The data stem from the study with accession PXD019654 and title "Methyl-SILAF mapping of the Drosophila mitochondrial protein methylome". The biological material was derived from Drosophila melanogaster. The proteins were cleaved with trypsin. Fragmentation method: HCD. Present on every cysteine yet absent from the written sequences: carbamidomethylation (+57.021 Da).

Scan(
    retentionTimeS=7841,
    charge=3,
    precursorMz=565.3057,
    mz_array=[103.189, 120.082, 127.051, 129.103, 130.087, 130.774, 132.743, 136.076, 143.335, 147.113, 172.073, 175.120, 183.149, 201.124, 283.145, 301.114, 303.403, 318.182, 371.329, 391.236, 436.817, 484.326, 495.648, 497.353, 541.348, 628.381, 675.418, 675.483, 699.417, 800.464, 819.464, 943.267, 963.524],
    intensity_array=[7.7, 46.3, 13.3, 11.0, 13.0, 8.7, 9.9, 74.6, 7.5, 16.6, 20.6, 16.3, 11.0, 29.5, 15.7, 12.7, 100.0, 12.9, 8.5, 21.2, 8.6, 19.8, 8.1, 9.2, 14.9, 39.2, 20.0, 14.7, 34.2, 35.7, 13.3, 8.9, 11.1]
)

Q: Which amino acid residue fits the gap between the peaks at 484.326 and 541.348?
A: A gap of 57.022 fits glycine (G), residue mass 57.021.

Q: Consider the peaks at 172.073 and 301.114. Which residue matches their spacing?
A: Observed 129.041, residue mass 129.043, matched to glutamate (E).

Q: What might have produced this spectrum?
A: GNELGFLYTASGPLVR
Conf.: 99%

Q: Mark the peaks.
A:
120.082 → F immonium
136.076 → Y immonium
172.073 → b2
175.120 → y1
301.114 → b3
318.182 → int. LGF
484.326 → y4
541.348 → y5
628.381 → y6
699.417 → y7
800.464 → y8
963.524 → y9

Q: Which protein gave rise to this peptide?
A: Lipoyl synthase, mitochondrial (Las, Q7JQW6), residues 332 to 347.

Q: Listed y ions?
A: y1, y4, y5, y6, y7, y8 and y9.